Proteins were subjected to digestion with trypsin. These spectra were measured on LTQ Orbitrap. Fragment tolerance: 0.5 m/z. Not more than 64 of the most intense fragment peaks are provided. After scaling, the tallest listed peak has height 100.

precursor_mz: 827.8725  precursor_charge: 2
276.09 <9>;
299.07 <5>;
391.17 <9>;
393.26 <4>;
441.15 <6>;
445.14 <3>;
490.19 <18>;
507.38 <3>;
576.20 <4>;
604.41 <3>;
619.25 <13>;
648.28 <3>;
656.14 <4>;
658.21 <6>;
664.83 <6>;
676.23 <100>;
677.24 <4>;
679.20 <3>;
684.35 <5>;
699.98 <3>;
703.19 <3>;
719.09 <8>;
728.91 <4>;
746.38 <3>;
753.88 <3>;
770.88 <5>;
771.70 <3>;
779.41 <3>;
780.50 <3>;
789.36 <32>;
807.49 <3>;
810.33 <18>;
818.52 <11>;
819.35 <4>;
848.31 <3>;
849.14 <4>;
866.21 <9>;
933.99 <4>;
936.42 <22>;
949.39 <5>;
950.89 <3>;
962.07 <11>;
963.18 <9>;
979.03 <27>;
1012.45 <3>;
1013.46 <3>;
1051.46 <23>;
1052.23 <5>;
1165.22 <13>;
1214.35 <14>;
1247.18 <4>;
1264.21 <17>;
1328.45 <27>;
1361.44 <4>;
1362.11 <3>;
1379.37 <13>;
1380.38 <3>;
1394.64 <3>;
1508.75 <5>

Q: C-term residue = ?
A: Arginine [R].

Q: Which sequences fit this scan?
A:
1. YYNYDFIGEVDTR | almost certain, 99%

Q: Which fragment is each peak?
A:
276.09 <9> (y2);
299.07 <5> (a2);
391.17 <9> (y3);
393.26 <4> (none);
441.15 <6> (b3);
445.14 <3> (none);
490.19 <18> (y4);
507.38 <3> (none);
576.20 <4> (a4);
604.41 <3> (none);
619.25 <13> (y5);
648.28 <3> (none);
656.14 <4> (none);
658.21 <6> (y6-18);
664.83 <6> (y11^2+);
676.23 <100> (y6);
677.24 <4> (y6 M+1);
679.20 <3> (none);
684.35 <5> (none);
699.98 <3> (none);
703.19 <3> (none);
719.09 <8> (b5);
728.91 <4> (none);
746.38 <3> (y12^2+);
753.88 <3> (none);
770.88 <5> (none);
771.70 <3> (none);
779.41 <3> (none);
780.50 <3> (none);
789.36 <32> (y7);
807.49 <3> (none);
810.33 <18> (none);
818.52 <11> (precursor-18^2+);
819.35 <4> (none);
848.31 <3> (b6-18);
849.14 <4> (b6-17);
866.21 <9> (b6);
933.99 <4> (none);
936.42 <22> (y8);
949.39 <5> (none);
950.89 <3> (none);
962.07 <11> (none);
963.18 <9> (none);
979.03 <27> (b7);
1012.45 <3> (none);
1013.46 <3> (none);
1051.46 <23> (y9);
1052.23 <5> (none);
1165.22 <13> (b9);
1214.35 <14> (y10);
1247.18 <4> (none);
1264.21 <17> (b10);
1328.45 <27> (y11);
1361.44 <4> (b11-18);
1362.11 <3> (none);
1379.37 <13> (b11);
1380.38 <3> (b11 M+1);
1394.64 <3> (none);
1508.75 <5> (none)

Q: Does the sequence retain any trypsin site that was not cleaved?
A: None.

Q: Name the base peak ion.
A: Peak m/z 676.23 -> y6: the last 6 residues (GEVDTR), charge 1+.

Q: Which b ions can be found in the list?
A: b3, b5, b6, b7, b9, b10 and b11.